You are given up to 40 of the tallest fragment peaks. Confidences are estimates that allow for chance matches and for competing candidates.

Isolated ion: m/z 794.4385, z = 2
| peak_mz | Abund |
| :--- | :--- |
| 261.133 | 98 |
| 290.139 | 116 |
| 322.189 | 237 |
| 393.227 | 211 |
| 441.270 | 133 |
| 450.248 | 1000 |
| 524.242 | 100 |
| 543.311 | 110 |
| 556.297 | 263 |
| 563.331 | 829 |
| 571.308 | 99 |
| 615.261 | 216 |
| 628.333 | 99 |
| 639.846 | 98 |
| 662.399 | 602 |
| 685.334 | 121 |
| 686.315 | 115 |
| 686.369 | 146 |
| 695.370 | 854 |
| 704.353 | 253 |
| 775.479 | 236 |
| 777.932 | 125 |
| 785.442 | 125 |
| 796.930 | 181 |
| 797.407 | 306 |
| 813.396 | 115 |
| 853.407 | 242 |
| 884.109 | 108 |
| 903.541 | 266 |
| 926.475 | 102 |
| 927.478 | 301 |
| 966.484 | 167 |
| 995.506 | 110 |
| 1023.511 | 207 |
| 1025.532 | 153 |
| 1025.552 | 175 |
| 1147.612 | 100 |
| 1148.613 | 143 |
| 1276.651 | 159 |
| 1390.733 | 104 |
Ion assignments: {"322.19": "y2", "393.23": "y3", "441.27": "b4", "450.25": "y4", "556.30": "b5", "563.33": "y5", "662.40": "y6", "685.33": "b6", "686.37": "y12-H2O++", "695.37": "y12++", "775.48": "y7", "785.44": "precursor-H2O++", "813.40": "b7", "903.54": "y8", "926.48": "b8", "1025.55": "b9", "1147.61": "y10", "1276.65": "y11"}
What it could be:
1) VVIEDEQLVLGAFR 99%
Theoretical neutral mass: 1586.8668 Da | Mass error: -2.7 ppm | Bond coverage: 11 of 13 | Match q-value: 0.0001 | Source protein: Twinfilin actin binding protein 2 (TWF2, A0AAA9RYK0)

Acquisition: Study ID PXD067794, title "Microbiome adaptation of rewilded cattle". The sample originates from Bos taurus. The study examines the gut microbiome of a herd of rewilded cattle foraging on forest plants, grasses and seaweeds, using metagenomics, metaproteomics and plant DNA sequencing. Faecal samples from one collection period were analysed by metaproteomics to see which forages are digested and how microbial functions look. Sample conditions: material: feces; setting: rewilded free-ranging herd, forest and coastal foraging; extract: microbial cell protein, in-gel tryptic digest. Digest: trypsin. Instrument: timsTOF Pro.